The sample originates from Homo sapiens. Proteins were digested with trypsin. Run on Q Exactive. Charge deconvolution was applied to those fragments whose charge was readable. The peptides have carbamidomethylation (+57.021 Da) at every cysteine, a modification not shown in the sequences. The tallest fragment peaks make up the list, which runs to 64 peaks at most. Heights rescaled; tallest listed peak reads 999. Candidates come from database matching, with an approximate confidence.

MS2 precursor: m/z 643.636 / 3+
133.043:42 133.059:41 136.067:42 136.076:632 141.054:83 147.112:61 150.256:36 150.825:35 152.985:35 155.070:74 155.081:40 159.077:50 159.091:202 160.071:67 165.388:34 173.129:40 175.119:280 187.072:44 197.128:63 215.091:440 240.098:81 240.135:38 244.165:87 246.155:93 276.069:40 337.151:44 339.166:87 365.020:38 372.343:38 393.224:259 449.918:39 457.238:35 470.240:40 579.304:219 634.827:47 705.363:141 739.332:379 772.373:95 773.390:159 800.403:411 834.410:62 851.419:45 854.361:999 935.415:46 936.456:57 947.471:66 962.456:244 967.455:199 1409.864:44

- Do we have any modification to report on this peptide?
  No modification to report.

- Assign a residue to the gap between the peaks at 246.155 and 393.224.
  Spacing 147.069 -> phenylalanine (F), residue mass 147.068.

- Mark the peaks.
  - 175.12: y1 +R
- 246.16: y2 +A
- 393.22: y3 +F
- 579.30: y4 +W
- 739.33: y5 +C
- 854.36: y6 +D
- 967.46: y7 +I
- 705.36: b6
- 962.46: b8 +EQ
- 159.08: GE-CO internal
- 187.07: GE internal
- 133.04: immonium C(cam)
- 136.08: immonium Y
- 159.09: immonium W

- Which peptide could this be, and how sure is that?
  * KIYNGEEQIDCWFAR [99%]

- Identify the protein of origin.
  Inter-alpha-trypsin inhibitor heavy chain H5 (ITIH5, Q86UX2), residues 894 to 908.

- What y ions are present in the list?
  y1, y2, y3, y4, y5, y6 and y7.

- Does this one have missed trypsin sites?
  The missed-cleavage count is 1, with no cut after K1.

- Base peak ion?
  The peak at m/z 854.361 comes from y6, that is, the last 6 residues (DCWFAR), charge 1+.